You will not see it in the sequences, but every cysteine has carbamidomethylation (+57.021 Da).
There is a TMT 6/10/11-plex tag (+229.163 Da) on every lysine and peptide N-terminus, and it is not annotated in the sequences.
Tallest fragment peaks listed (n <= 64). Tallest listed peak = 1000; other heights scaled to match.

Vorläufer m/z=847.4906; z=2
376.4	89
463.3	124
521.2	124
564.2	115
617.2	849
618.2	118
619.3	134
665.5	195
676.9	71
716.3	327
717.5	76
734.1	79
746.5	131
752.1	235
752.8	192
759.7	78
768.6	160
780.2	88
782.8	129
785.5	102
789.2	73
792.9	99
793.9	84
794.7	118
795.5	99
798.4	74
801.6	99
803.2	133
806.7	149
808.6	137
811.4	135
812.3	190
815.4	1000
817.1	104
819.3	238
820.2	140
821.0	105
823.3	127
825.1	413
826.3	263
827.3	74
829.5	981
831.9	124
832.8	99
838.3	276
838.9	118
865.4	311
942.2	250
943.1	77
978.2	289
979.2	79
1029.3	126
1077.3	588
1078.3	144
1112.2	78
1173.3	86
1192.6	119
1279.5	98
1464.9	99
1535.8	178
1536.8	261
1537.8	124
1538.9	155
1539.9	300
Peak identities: 829.5 [b6], 617.2 [b4], 1077.3 [y8], 716.3 [b5], 865.4 [y6], 838.3 [prec-H2O(2+)], 752.1 [y5], 665.5 [y4], 812.3 [b6-NH3], 1078.3 [y8+i], 811.4 [b6-H2O], 1029.3 [b8], 463.3 [y2], 1192.6 [y9], 618.2 [b4+i], 564.2 [y3], 1279.5 [y10], 376.4 [y1], 734.1 [y5-H2O], 717.5 [b5+i]
Candidates: {"GQSDVLLSTTSK": "99%"}
PTMs: only the fixed ones
Chemical formula: C67[13C]8H130N16[15N]2O25
Calculated mass: 1692.9664 Da
Precursor error: +0.2 ppm
Explained intensity: 42%
Cleavages seen: 10 of 11
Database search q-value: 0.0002
Protein's organism: Homo sapiens

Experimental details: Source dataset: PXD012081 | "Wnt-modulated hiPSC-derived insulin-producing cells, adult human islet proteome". The sample under study is from Homo sapiens. Conditions of this sample: run type: fraction series; material: hiPSC-derived pancreatic endocrine cells and adult pancreatic islets (mixed in TMT pool); extract: basic pH reversed-phase peptide fraction. The proteins were cleaved with trypsin. Instrument: Orbitrap Fusion, CID. Fragment m/z values are accurate only to about 0.5.